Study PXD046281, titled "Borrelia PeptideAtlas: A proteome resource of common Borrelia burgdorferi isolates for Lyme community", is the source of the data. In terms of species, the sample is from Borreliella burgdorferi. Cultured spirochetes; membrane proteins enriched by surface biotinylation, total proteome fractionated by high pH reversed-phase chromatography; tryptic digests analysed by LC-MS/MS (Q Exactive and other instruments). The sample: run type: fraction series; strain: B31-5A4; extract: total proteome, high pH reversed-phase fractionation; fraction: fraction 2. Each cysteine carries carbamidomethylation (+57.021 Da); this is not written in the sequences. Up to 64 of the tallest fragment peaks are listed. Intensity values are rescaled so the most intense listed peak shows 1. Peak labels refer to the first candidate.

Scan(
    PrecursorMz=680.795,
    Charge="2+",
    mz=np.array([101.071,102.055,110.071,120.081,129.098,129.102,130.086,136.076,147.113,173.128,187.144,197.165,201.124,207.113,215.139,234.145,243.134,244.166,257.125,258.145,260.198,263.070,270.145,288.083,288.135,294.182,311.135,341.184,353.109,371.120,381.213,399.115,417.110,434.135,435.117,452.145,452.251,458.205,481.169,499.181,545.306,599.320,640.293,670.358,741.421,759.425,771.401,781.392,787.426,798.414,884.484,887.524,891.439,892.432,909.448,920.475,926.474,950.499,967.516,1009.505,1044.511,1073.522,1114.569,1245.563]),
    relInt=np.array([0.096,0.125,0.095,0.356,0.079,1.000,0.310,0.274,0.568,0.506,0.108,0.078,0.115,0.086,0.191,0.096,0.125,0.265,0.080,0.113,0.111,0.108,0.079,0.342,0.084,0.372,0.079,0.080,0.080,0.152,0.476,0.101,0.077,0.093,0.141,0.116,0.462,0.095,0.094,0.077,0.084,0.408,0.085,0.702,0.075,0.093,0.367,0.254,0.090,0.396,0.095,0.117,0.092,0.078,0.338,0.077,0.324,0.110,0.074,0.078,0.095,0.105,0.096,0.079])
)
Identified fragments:
  147.113 y1 +K
  294.182 y2 +F
  381.213 y3 +S
  452.251 y4 +A
  599.320 y5 +F
  670.358 y6 +A
  798.414 y7 +Q
  926.474 y8 +Q
  1245.563 y11 +GDM(ox)
  288.083 b3 +N(deam)GD
  435.117 b4 +M(ox)
  129.102 y1-H2O
  130.086 y1-NH3
  781.392 y7-NH3
  909.448 y8-NH3
  1009.505 y9-CH4SO
  371.120 b4-CH4SO
  417.110 b4-H2O
  499.181 b5-CH4SO
  257.125 int QQ
  263.070 int DM(ox)
  101.071 imm(Q)
  120.081 imm(F)
Best candidate: N(deam)GDM(ox)QQAFASFK (very strong)
Modified residues: deamidation on N1 and oxidation on M4
Order taken from the database: G2-D3